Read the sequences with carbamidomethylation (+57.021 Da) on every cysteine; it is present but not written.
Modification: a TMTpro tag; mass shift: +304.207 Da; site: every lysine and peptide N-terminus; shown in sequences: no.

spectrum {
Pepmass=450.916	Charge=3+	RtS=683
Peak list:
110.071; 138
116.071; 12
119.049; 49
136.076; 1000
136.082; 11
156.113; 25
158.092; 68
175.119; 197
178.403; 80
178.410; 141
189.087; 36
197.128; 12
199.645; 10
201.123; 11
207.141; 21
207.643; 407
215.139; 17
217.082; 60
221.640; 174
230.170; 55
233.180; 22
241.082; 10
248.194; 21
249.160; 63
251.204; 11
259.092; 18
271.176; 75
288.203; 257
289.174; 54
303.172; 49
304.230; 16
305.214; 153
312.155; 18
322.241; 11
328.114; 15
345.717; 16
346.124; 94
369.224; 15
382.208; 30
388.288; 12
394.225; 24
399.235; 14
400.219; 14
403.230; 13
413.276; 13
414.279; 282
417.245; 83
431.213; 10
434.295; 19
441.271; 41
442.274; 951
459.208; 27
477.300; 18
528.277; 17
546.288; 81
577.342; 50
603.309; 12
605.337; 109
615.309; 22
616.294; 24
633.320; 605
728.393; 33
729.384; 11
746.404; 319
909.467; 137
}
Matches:
1. HYLSEELR 99%
Mods: only the fixed ones
Chemical formula: C54[13C]7H96N14[15N]2O18
Monoisotopic mass: 1349.7264 Da
Explained intensity: 81%
Bond coverage: 7 of 7
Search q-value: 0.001
Protein: 7SK snRNA methylphosphate capping enzyme (MEPCE, Q7L2J0)
Species: Homo sapiens
Measured neutral mass: 1349.726 Da
Fragment matches: imm(H) = 110.071; imm(Y) = 136.076; y1-17 = 158.092; y1 = 175.119; internal SE-28 = 189.087; internal LS = 201.123; internal SE = 217.082; b1(2+) = 221.640; internal EE-18 = 241.082; internal EE = 259.092; y2-17 = 271.176; y2 = 288.203; b2(2+) = 303.172; intact tag = 305.214; internal SEE-18 = 328.114; internal SEE = 346.124; b4-18(2+) = 394.225; y3-18 = 399.235; y3-17 = 400.219; b4(2+) = 403.230; a1 = 414.279; y3 = 417.245; b1 = 442.274; internal LSEE = 459.208; y4-18 = 528.277; y4 = 546.288; a2 = 577.342; b2 = 605.337; y5-18 = 615.309; y5-17 = 616.294; y5 = 633.320; y6-18 = 728.393; y6-17 = 729.384; y6 = 746.404; y7 = 909.467

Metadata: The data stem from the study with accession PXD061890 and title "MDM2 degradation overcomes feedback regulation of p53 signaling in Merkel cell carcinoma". Sample: Homo sapiens. The protease used was trypsin. Fragmentation by HCD; spectra measured on Orbitrap Fusion Lumos.